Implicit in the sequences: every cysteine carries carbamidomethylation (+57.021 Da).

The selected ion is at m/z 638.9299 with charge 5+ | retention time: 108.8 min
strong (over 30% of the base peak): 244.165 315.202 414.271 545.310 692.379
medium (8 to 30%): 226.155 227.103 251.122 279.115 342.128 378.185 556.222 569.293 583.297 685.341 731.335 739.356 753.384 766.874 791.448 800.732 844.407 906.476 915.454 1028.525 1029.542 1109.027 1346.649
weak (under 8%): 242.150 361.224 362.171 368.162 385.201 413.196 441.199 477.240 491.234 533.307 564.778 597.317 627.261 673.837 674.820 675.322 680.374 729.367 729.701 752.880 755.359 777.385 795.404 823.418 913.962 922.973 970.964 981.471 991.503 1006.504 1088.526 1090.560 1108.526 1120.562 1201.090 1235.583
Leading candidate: ALGFAHGFNIHFGYIKAPEDVDVFMVAPK, 0.99
Molecular formula: C152H220N36O38S; Theoretical neutral mass: 3189.6110 Da; Cleavages seen: 18 of 28; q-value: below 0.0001; Taxon: Streptococcus mutans; Stretches of unproven order: A1-G3, F4-H6, G7-N9, F12-G13, K16-A17, P18-E19, P28-K29
Annotation:
mz,ion
244.165,y2+
315.202,y3+
414.271,y4+
545.310,y5+
692.379,y6+
791.448,y7+
906.476,y8+
1120.562,y10+
1346.649,y12+
673.837,y12++
242.150,b3+
597.317,b6+
915.454,b9+
1028.525,b10+
583.297,b11++
685.341,b13++
766.874,b14++
823.418,b15++
922.973,b17++
729.367,b20+++
800.732,b22+++
226.155,y2-H2O+
227.103,int(PE)
251.122,int(FM-CO)
279.115,int(FM)
342.128,int(PED)
362.171,int(DVF)
368.162,int(FGY)
378.185,int(VFM)
441.199,int(PEDV)
556.222,int(PEDVD)
729.701,b20+++ isotope

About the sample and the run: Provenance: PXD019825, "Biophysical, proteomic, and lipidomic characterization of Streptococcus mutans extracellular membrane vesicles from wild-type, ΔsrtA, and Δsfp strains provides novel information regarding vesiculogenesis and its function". The sample was prepared from Streptococcus mutans serotype C. The peptides result from digestion with trypsin. Acquired on Q Exactive HF.